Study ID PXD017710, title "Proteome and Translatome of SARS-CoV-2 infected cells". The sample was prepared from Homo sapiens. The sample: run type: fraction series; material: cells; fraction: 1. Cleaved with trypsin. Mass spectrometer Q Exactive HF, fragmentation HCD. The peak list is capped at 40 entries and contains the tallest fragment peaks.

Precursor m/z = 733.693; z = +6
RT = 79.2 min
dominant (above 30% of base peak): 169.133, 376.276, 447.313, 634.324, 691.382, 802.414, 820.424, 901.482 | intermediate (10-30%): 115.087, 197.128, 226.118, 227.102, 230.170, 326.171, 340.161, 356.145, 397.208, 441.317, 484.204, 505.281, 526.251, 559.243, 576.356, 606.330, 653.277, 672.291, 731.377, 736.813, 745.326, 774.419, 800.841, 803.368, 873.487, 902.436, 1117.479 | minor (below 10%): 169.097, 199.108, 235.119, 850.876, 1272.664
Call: [TMT6plex]-STSEPAVPPEEAEPHTEPEEQVPVEAEPQNIEDEAK[TMT6plex] [90%]
PTMs: a TMT 6/10/11-plex tag on the N-terminus and a TMT 6/10/11-plex tag on K36
Theoretical neutral mass: 4396.1124 Da
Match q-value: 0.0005
Source protein: Aspartyl/asparaginyl beta-hydroxylase (ASPH, Q12797)
Observed mass: 4396.114 Da
Fragment matches: y1 = 376.276 | y2 = 447.313 | y3 = 576.356 | y4 = 691.382 | y5 = 820.424 | y9 = 1272.664 | b3 = 505.281 | b4 = 634.324 | b5 = 731.377 | b6 = 802.414 | b7 = 901.482 | a4 = 606.330 | a6 = 774.419 | a7 = 873.487 | int PA = 169.097 | int VP-CO = 169.133 | int VP = 197.128 | int EP-CO = 199.108 | int PQ = 226.118 | int EP = 227.102 | int PH = 235.119 | int PVE = 326.171 | int PQN = 340.161 | int PEE = 356.145 | int EPAV = 397.208 | int PEEQ = 484.204 | int PVEAE = 526.251 | int PPEEAE = 653.277 | whole tag = 230.170